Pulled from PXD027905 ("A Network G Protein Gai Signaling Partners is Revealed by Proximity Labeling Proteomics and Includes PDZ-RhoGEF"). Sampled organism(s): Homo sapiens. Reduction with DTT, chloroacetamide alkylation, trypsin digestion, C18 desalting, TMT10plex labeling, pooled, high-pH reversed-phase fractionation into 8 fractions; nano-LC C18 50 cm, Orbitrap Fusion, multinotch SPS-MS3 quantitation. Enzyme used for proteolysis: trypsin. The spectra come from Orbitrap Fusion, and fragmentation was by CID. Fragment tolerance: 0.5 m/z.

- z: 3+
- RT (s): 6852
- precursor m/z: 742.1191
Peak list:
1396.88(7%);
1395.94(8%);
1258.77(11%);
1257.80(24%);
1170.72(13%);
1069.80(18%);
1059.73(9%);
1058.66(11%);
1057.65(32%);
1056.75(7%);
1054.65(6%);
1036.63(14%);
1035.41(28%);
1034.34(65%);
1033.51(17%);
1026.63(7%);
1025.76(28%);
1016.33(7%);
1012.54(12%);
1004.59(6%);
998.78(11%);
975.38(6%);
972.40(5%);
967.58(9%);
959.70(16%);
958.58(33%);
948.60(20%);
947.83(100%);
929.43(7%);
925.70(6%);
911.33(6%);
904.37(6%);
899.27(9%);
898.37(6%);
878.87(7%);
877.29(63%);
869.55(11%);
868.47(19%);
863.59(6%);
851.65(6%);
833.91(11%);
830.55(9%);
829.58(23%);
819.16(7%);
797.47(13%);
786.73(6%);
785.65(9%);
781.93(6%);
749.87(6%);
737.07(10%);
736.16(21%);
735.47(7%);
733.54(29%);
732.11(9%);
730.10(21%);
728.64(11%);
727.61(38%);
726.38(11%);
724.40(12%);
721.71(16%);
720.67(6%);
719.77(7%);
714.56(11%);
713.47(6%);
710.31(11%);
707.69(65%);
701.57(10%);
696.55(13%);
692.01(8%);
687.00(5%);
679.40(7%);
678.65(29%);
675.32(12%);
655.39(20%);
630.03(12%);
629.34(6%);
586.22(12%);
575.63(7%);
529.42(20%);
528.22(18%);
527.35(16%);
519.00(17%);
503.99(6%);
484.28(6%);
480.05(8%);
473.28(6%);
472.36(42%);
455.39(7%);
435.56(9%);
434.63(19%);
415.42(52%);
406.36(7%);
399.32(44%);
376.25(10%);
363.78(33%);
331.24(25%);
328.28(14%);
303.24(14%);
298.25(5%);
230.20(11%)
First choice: [TMT6plex]-TPVQAAAVSIVEK[TMT6plex]PVTR
Confidence: very high, 99%
Mods: a TMT 6/10/11-plex tag on the N-terminus and a TMT 6/10/11-plex tag on K13
Chemical formula: C94[13C]8H176N24[15N]2O28
Calculated mass: 2223.3356 Da
Matched intensity: 53%
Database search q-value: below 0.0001
Peak annotations: y4 (472.36); y5 (829.58); y5++ (415.42); y6 (958.58); y6++ (480.05); y7 (1057.65); y7++ (529.42); y8 (1170.72); y8++ (586.22); y9 (1257.80); y9++ (629.34); y10++ (679.40); y11++ (714.56); y13++ (785.65); y15++ (899.27); y16++ (947.83); b1 (331.24); b3 (527.35); b4 (655.39); b5 (726.38); b5++ (363.78); b6 (797.47); b6++ (399.32); b7 (868.47); b8 (967.58); b8++ (484.28); b9 (1054.65); b12 (1395.94); b13++ (877.29); b14++ (925.70); b15++ (975.38); b16++ (1025.76); b9-H2O++ (519.00); a1 (303.24); p-H2O+++ (736.16); y4 M+1 (473.28); y5 M+1 (830.55); b7 M+1 (869.55); y6 M+1 (959.70); y7 M+1 (1058.66); y9 M+1 (1258.77); b12 M+1 (1396.88)